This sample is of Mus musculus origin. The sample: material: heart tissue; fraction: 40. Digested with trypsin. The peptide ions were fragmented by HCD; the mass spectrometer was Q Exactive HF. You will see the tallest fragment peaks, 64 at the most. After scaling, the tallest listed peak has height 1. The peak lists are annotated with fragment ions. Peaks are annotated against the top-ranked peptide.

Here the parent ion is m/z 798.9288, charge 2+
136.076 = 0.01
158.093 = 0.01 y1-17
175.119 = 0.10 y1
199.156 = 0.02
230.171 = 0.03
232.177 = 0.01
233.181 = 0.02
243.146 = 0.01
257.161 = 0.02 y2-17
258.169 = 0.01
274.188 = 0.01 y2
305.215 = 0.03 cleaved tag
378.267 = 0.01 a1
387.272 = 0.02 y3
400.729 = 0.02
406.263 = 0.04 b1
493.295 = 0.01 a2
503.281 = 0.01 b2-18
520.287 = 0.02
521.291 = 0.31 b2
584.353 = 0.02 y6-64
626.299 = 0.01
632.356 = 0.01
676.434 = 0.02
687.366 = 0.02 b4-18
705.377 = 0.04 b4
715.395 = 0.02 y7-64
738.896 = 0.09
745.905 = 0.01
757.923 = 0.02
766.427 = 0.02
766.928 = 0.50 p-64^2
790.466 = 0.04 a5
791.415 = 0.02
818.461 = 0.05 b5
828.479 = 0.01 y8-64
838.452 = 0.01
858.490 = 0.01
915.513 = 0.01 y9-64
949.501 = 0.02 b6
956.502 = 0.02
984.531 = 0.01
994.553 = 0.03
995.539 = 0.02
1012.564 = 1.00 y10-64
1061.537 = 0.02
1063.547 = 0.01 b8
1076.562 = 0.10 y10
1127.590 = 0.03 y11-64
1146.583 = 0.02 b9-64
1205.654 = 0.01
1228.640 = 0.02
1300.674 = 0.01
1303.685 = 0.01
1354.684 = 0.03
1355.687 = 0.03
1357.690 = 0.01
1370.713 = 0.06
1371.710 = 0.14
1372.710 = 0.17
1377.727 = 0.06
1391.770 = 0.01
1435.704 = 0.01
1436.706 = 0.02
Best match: (+304.21)-TDPSIMGGM(+15.99)IVR
Probability: 75%
Close rivals: (+304.21)-TDPSIM(+15.99)GGMIVR [20%]
The doubt is over which residue is modified.
Species: Mus musculus
Precursor neutral mass: 1595.843 Da